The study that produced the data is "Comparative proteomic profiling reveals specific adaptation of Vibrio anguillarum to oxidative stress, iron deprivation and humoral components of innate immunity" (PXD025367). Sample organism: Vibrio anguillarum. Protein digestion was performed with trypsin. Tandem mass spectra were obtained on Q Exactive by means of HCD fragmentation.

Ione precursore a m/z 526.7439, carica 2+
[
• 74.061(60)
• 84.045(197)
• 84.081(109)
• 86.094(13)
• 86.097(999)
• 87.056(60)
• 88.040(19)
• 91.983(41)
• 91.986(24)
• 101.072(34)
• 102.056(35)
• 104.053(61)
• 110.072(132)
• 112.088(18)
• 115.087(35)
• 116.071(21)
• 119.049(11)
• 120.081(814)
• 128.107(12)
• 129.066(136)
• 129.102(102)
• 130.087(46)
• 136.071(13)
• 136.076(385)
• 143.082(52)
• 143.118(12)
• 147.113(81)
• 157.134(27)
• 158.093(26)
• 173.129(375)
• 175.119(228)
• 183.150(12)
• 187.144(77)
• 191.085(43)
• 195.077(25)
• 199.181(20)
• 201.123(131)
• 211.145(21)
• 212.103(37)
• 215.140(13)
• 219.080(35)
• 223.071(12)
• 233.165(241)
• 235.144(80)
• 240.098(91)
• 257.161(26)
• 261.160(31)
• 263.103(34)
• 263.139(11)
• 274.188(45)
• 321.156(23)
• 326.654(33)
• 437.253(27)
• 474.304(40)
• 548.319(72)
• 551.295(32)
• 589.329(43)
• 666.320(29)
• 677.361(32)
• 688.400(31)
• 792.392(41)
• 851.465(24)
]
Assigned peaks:
a1 84.05
immonium N 87.06
immonium D 88.04
immonium Q 101.07
immonium R-NH3 112.09
immonium F 120.08
immonium Y 136.08
y1-NH3 158.09
y1 175.12
a2 212.10
b2-NH3 223.07
b2 240.10
y2-NH3 257.16
y2 274.19
y3 437.25
y4 551.30
y5 666.32
Best candidate: (pyro)-QQFDNYVR (near certain)
Formula: C47H65N13O15; Monoisotopic mass: 1051.4723 Da; Share of listed intensity explained: 37%; Cleavages seen: 6 of 7; Measured neutral mass: 1051.473 Da
Likely interfering peptide: SLYVDSLVR [z=2] - b2 201.12, y4 474.30, y5 589.33, y6 688.40, y7 851.47